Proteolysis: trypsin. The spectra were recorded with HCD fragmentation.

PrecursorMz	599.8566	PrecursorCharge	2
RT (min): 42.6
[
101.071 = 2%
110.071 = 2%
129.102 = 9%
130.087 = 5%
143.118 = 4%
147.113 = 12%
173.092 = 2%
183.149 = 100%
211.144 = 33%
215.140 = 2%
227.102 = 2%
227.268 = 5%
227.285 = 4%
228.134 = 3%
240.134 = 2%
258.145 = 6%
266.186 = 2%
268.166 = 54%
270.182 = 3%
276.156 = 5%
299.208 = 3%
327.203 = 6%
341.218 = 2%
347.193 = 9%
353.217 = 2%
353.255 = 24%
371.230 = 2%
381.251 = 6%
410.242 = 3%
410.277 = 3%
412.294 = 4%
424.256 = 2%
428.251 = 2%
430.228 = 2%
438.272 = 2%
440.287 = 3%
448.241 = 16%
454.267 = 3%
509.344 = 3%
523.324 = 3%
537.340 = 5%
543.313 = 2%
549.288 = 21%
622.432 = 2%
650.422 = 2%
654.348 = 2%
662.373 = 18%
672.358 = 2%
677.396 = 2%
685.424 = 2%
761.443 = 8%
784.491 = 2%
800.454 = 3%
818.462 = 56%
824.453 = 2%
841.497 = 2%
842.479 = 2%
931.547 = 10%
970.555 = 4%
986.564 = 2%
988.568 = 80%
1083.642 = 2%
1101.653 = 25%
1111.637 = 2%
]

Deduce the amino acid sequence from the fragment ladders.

Precursor neutral mass is 1197.699 Da (m/z 599.8566, charge state 2+).

Here is the y series, read from the C-terminus and starting from water plus a proton (19.018):
y1 147.113: +128.095 = K
y2 276.156: +129.043 = E
y3 347.193: +71.037 = A
y4 448.241: +101.048 = T
y5 549.288: +101.047 = T
y6 662.373: +113.085 = L/I
y7 761.443: +99.070 = V
y8 818.462: +57.019 = G
y9 931.547: +113.085 = L/I
y10 988.568: +57.021 = G
y11 1101.653: +113.085 = L/I
Remaining mass between the last y ion and MH+: 97.05 = P

b ions, from the N-terminus, starting at a proton (1.007):
b2 211.144: +210.137 = a gap consistent with L/I + P
b3 268.166: +57.022 = G
b4 381.251: +113.085 = L/I
b5 438.272: +57.021 = G
b6 537.340: +99.068 = V
b7 650.422: +113.082 = L/I

Assigned peptide PLGIGVLTTAEK, theoretical mass 1197.697 Da. Telling L from I takes more than these masses.

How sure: 99%
Labelled peaks: 129.102 y1-18; 130.087 y1-17; 147.113 y1; 173.092 internal TA; 183.149 a2; 211.144 b2; 215.140 internal LT; 228.134 internal GIG; 258.145 y2-18; 268.166 b3; 270.182 internal IGV; 276.156 y2; 327.203 internal GIGV; 341.218 internal LGIG; 347.193 y3; 353.255 a4; 371.230 internal GVLT; 381.251 b4; 410.277 a5; 430.228 y4-18; 438.272 b5; 448.241 y4; 509.344 a6; 537.340 b6; 549.288 y5; 622.432 a7; 650.422 b7; 662.373 y6; 761.443 y7; 800.454 y8-18; 818.462 y8; 931.547 y9; 970.555 y10-18; 988.568 y10; 1083.642 y11-18; 1101.653 y11